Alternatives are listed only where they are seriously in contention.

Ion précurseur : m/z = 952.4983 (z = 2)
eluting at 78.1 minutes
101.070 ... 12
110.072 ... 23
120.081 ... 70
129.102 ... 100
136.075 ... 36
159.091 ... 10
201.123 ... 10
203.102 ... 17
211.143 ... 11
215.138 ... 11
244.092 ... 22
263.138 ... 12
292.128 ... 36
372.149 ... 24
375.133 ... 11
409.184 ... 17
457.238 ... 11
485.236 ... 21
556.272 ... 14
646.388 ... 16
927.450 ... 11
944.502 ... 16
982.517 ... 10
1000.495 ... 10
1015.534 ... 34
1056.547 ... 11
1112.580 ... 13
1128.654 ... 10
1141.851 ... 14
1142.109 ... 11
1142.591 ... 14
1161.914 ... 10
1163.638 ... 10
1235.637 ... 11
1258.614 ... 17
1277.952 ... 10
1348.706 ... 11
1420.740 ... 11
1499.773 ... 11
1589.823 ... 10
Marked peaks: immonium F at 120.081; y2 at 292.128; b5 at 372.149; b3 at 244.092; b6 at 485.236; b13 at 1258.614; y5 at 646.388; b7 at 556.272; y10 at 1235.637; b15 at 1499.773; y11 at 1348.706; a6 at 457.238; immonium W at 159.091
Rank 1: DAGAGIALNDNFVKLISW
Probability: 0.90
Modified residues: none; Elemental formula: C87H134N22O26; Calculated monoisotopic mass: 1902.9840 Da; Precursor neutral mass: 1902.982 Da; Order not fixed by the main ion series: D1-G3, A4-G5, N9-V13, K14-L15, S17-W18

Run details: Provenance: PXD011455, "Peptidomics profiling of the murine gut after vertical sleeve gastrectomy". Derived from Mus musculus. Recorded for this sample: extract: 80% acetonitrile supernatant, HLB solid phase extraction, reduced and alkylated peptides. Digestion enzyme: none used. Tandem mass spectra were obtained on Q Exactive.